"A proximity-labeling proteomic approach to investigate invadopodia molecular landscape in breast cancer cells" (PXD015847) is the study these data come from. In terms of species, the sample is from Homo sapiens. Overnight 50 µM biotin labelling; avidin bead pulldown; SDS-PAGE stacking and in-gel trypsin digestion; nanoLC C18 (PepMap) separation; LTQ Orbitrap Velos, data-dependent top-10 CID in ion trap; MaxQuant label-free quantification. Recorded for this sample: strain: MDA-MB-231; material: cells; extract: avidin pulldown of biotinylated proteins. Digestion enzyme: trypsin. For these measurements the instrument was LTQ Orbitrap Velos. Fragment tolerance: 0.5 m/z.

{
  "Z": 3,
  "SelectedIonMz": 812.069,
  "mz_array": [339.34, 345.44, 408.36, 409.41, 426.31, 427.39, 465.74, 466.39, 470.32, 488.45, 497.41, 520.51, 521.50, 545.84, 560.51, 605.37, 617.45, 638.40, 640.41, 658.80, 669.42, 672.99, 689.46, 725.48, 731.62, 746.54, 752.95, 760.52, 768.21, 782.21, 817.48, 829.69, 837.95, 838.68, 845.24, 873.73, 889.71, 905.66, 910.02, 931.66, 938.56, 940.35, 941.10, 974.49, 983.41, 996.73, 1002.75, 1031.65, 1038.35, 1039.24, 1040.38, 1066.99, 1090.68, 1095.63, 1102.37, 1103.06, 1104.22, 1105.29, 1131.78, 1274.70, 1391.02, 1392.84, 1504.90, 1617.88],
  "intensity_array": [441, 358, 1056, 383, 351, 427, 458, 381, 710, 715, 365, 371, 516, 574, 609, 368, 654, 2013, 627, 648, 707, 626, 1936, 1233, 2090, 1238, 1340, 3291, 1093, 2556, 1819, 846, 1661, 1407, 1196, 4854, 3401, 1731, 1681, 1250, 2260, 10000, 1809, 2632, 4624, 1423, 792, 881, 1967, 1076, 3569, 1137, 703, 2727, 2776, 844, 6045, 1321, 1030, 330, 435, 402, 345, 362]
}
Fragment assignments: none made
Shortlist: no reliable match